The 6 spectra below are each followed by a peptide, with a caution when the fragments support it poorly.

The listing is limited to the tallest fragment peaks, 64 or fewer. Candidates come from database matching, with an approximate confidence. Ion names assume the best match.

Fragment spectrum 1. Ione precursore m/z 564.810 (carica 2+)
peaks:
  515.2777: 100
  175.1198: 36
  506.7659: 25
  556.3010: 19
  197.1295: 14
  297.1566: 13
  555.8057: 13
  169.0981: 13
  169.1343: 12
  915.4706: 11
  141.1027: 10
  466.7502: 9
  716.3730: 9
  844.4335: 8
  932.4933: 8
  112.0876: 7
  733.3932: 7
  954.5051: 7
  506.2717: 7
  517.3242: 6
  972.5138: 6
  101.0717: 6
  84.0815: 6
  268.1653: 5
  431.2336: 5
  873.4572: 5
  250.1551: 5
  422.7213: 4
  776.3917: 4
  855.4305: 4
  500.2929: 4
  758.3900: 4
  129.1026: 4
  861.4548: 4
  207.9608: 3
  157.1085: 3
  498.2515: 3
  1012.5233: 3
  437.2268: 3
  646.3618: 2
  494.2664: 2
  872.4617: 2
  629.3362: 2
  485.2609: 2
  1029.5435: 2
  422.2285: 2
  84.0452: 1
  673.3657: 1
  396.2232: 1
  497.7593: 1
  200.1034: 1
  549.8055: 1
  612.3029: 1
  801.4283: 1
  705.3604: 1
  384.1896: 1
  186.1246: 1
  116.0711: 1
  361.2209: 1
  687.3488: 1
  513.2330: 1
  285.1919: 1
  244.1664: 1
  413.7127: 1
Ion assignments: 175.1198 [y1 +R], 517.3242 [y4 +SVR], 646.3618 [y5 +E], 733.3932 [y6 +S], 861.4548 [y7 +Q], 431.2336 [y7++], 932.4933 [y8 +A], 466.7502 [y8++], 1029.5435 [y9 +P], 515.2777 [y9++], 197.1295 [b2 +VP], 268.1653 [b3 +A], 396.2232 [b4 +Q], 612.3029 [b6 +SE], 954.5051 [b9 +SVR], 157.1085 [y1-H2O], 500.2929 [y4-NH3], 629.3362 [y5-NH3], 716.3730 [y6-NH3], 844.4335 [y7-NH3], 422.2285 [y7-H2O++], 422.7213 [y7-NH3++], 915.4706 [y8-NH3], 1012.5233 [y9-NH3], 506.2717 [y9-H2O++], 506.7659 [y9-NH3++], 250.1551 [b3-H2O], 169.1343 [a2], 555.8057 [prec-H2O++], 556.3010 [prec-NH3++], 141.1027 [internal-PA-CO], 169.0981 [internal-PA], 200.1034 [internal-AQ], 297.1566 [internal-PAQ], 384.1896 [internal-PAQS], 513.2330 [internal-PAQSE], 84.0452 [immonium E-H2O], 101.0717 [immonium Q], 112.0876 [immonium R-NH3]
Sequences that fit:
* VPAQSESVRR - 0.99

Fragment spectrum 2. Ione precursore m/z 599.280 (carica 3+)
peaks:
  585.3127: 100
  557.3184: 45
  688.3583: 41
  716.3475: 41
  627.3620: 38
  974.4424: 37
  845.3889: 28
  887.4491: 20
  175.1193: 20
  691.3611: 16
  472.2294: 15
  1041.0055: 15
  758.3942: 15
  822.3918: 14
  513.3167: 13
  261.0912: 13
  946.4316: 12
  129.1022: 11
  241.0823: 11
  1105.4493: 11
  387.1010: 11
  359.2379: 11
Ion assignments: 175.1193 [y1 +R], 359.2379 [y3 +LA], 691.3611 [y6 +NAM[Oxidation]], 822.3918 [y7 +M], 472.2294 [b6], 585.3127 [b7 +L], 716.3475 [b8 +M], 845.3889 [b9 +E], 974.4424 [b10 +E], 513.3167 [y5-CH4SO], 627.3620 [y6-CH4SO], 758.3942 [y7-CH4SO], 557.3184 [a7], 688.3583 [a8], 261.0912 [internal-ME]
Sequences that fit:
* RSGGGGLMEEMNAM[Oxidation]LAR - 0.95

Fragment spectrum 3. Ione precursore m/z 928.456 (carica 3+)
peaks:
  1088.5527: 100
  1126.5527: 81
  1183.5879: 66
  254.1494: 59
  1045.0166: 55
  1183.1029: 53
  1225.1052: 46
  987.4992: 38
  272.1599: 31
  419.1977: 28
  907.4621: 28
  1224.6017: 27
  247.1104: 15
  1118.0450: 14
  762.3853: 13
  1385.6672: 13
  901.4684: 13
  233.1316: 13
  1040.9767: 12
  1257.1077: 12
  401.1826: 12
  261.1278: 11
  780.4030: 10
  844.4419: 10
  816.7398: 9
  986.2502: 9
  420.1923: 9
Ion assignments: 762.3853 [y7], 1088.5527 [y11], 780.4030 [y14++ +RW[Oxidation]L], 844.4419 [y15++ +K], 901.4684 [y16++ +N], 987.4992 [y18++ +DG], 1045.0166 [y19++ +D], 1126.5527 [y20++ +Y], 1183.1029 [y21++ +L], 272.1599 [b3 +ATV], 419.1977 [b4 +M[Oxidation]], 1118.0450 [y20-NH3++], 254.1494 [b3-H2O], 401.1826 [b4-H2O], 233.1316 [internal-M[Oxidation]L-CO], 247.1104 [internal-VM[Oxidation]], 261.1278 [internal-M[Oxidation]L]
Sequences that fit:
* ATVM[Oxidation]LYDDGNKRW[Oxidation]LPAGTGPQAFSR - 0.35

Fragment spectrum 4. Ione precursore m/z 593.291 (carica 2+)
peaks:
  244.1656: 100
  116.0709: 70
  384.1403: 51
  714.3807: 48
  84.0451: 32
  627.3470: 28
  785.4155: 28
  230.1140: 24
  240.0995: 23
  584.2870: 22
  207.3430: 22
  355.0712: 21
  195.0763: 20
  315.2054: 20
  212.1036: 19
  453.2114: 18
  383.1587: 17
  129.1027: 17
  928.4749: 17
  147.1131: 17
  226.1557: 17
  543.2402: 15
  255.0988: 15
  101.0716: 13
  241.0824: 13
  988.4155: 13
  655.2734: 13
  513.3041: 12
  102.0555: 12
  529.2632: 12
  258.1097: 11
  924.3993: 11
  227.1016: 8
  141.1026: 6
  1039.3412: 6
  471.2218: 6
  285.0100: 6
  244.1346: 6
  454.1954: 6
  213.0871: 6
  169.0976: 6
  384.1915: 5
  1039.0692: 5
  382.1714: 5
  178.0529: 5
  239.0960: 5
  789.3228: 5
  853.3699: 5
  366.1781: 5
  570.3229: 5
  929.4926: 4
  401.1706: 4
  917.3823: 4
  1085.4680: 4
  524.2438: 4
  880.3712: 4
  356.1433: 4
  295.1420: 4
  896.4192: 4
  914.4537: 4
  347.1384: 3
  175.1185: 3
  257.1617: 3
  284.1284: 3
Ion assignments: 147.1131 [y1 +K], 244.1656 [y2 +P], 315.2054 [y3 +A], 513.3041 [y5 +PT], 570.3229 [y6 +G], 627.3470 [y7 +G], 714.3807 [y8 +S], 785.4155 [y9 +A], 928.4749 [y10 +E[Methyl]], 529.2632 [y11++ +E], 258.1097 [b2 +QE], 401.1706 [b3 +E[Methyl]], 129.1027 [y1-H2O], 226.1557 [y2-H2O], 240.0995 [b2-H2O], 241.0824 [b2-NH3], 383.1587 [b3-H2O], 384.1403 [b3-NH3], 454.1954 [b4-H2O], 655.2734 [b7-H2O], 853.3699 [b9-H2O], 924.3993 [b10-H2O], 101.0716 [a1], 230.1140 [a2], 584.2870 [prec-H2O++], 141.1026 [internal-AP-CO], 169.0976 [internal-AP], 212.1036 [internal-GGP], 84.0451 [immonium E-H2O], 102.0555 [immonium E]
Sequences that fit:
* QEE[Methyl]ASGGPTAPK - 0.90

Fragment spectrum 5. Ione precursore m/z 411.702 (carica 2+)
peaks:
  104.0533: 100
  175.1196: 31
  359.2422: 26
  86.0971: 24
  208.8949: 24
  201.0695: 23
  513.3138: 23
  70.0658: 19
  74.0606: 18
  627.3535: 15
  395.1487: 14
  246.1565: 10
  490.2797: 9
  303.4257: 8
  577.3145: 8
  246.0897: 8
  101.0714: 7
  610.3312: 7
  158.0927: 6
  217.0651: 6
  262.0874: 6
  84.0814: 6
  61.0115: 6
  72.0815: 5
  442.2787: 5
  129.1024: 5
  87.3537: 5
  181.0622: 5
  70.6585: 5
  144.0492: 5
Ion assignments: 175.1196 [y1 +R], 246.1565 [y2 +A], 359.2422 [y3 +L], 577.3145 [y5 +AM[Oxidation]], 246.0897 [b2 +MN], 158.0927 [y1-NH3], 442.2787 [y4-CH4SO], 513.3138 [y5-CH4SO], 86.0971 [immonium L/I], 104.0533 [immonium M]
Sequences that fit:
* MNAM[Oxidation]LAR - 0.60
* M[Oxidation]NAMLAR - 0.35
These differ only in where the modification sits.

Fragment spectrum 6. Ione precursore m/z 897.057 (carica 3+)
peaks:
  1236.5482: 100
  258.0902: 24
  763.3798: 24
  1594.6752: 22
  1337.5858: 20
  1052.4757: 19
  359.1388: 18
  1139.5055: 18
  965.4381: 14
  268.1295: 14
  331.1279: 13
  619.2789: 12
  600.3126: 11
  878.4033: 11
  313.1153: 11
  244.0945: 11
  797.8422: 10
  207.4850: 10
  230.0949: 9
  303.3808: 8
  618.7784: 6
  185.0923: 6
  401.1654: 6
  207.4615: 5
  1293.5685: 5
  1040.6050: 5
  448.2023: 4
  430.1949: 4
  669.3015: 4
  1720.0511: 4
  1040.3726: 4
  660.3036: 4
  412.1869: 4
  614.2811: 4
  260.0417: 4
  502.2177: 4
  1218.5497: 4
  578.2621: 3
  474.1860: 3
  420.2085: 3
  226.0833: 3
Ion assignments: 600.3126 [y5], 763.3798 [y6 +Y], 878.4033 [y7 +D], 965.4381 [y8 +S], 1052.4757 [y9 +S], 1139.5055 [y10 +S], 1236.5482 [y11 +P], 618.7784 [y11++], 1337.5858 [y12 +T], 669.3015 [y12++], 1594.6752 [y14 +PC[Carbamidomethyl]], 797.8422 [y14++], 448.2023 [b5], 1218.5497 [y11-H2O], 660.3036 [y12-H2O++], 244.0945 [b3-H2O], 331.1279 [b4-H2O], 430.1949 [b5-H2O], 420.2085 [a5], 185.0923 [internal-PS], 230.0949 [internal-PC[Carbamidomethyl]-CO], 258.0902 [internal-PC[Carbamidomethyl]], 359.1388 [internal-PC[Carbamidomethyl]T], 474.1860 [internal-PSSSD]
Sequences that fit:
* SSSSVTTSETQPC[Carbamidomethyl]TPSSSDYSD[Dehydrated]LQR - 0.20
* SSSSVTTSETQPC[Carbamidomethyl]TPSSSDYS[Dehydrated]DLQR - 0.15
These differ only in where the modification sits.

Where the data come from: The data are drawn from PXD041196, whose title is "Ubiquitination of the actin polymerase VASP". The origin of the sample is Homo sapiens. The study maps ubiquitination sites on the actin polymerase VASP. Myc-tagged human VASP was expressed in HEK293 cells treated with the proteasome inhibitor MG-132, immunoprecipitated, gel-purified and digested with ArgC or trypsin to identify ubiquitinated lysines. Experimental condition: strain: HEK293; material: immunoprecipitated Myc-VASP gel band; genotype: overexpression of Myc-tagged human VASP; treatment: MG-132; dose: 10 µM; time: 1 h; extract: Myc immunoprecipitation. Proteolytic enzyme: trypsin. Spectra were recorded on Q Exactive HF using HCD fragmentation.